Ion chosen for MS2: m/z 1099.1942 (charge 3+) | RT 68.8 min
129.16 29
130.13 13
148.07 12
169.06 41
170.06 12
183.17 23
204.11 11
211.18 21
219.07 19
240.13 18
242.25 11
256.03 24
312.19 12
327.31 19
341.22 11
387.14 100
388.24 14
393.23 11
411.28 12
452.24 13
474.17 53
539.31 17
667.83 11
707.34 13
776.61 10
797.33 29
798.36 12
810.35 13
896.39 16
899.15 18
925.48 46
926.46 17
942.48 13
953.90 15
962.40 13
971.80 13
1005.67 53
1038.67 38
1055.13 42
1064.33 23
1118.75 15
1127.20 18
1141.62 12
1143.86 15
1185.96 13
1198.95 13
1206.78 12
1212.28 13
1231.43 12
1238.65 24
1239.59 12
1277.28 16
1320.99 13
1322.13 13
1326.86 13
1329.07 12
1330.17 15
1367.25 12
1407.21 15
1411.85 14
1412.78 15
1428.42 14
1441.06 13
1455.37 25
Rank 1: ISENYSDKSDVENADESSSSILKPLISPAAE
ID confidence: high, 90%
Runners-up: none in contention
PTMs: none; Monoisotopic mass: 3294.5627 Da; Mass error: -0.6 ppm; Intensity explained: 39%; Taxon: Mus musculus; Precursor neutral mass: 3294.561 Da; Termini: one end was not made by the enzyme; Stretches of unproven order: I1-S17, S20-I21, P24-I26, P28-A29
Ions assigned: 148.07 (y1) | 219.07 (y2) | 387.14 (y4) | 474.17 (y5) | 797.33 (y8) | 925.48 (y9) | 1038.67 (y10) | 1238.65 (y12) | 1412.78 (y14) | 942.48 (b17 2+) | 1185.96 (b22 2+) | 1411.85 (b26 2+) | 1455.37 (b27 2+) | 312.19 (b3-H2O) | 899.15 (b16 2+ or y18-H2O 2+) | 388.24 (y4 isotope) | 798.36 (y8 isotope) | 926.46 (y9 isotope) | 1239.59 (y12 isotope)

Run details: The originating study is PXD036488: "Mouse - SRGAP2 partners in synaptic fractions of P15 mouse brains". Taxon: Mus musculus. Conditions of this sample: strain: Swiss; material: brain synaptic membrane fraction; time: postnatal day 15; extract: co-immunoprecipitation, on-bead tryptic digest. Digestion of the proteins employed trypsin. MS2 spectra: HCD, acquired on Orbitrap Fusion. MS2 resolution: low (0.5 m/z tolerance).